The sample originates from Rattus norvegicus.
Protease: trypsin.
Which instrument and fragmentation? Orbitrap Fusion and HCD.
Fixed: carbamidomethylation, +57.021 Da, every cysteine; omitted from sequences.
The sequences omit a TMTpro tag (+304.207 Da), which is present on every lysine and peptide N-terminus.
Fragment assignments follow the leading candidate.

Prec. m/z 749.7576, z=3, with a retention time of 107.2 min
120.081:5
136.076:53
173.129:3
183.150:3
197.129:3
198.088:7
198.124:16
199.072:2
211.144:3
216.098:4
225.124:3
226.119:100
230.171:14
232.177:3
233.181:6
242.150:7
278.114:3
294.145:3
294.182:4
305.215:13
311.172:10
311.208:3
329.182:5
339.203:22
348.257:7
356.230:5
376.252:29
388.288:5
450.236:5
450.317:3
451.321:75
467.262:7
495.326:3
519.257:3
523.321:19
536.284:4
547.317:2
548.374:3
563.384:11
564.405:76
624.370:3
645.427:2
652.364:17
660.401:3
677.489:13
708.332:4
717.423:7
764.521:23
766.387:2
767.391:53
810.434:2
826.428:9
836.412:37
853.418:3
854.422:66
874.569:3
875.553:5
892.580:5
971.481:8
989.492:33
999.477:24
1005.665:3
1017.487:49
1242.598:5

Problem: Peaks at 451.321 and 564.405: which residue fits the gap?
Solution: The spacing of 113.084 matches leucine or isoleucine (L/I), whose residue mass is 113.084.

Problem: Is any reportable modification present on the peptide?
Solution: The answer is no.

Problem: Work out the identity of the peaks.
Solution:
- 451.321: y1+ +K
- 564.405: y2+ +I
- 677.489: y3+ +I
- 764.521: y4+ +S
- 892.580: y5+ +Q
- 1005.665: y6+ +L
- 376.252: b1+ +A
- 523.321: b2+ +F
- 652.364: b3+ +E
- 767.391: b4+ +D
- 854.422: b5+ +S
- 1017.487: b6+ +Y
- 1242.598: b8+ +PQ
- 874.569: y5-H2O+
- 875.553: y5-NH3+
- 836.412: b5-H2O+
- 999.477: b6-H2O+
- 348.257: a1+
- 495.326: a2+
- 624.370: a3+
- 826.428: a5+
- 989.492: a6+
- 198.088: internal-QS-H2O
- 198.124: internal-PQ-CO
- 216.098: internal-QS
- 226.119: internal-PQ
- 242.150: internal-QL
- 311.172: internal-LQS-H2O
- 329.182: internal-LQS
- 339.203: internal-PQL
- 467.262: internal-PQLQ
- 120.081: imm. F
- 136.076: imm. Y
- 305.215: intact tag

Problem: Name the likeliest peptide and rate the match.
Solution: AFEDSYPQLQSIIK - 99%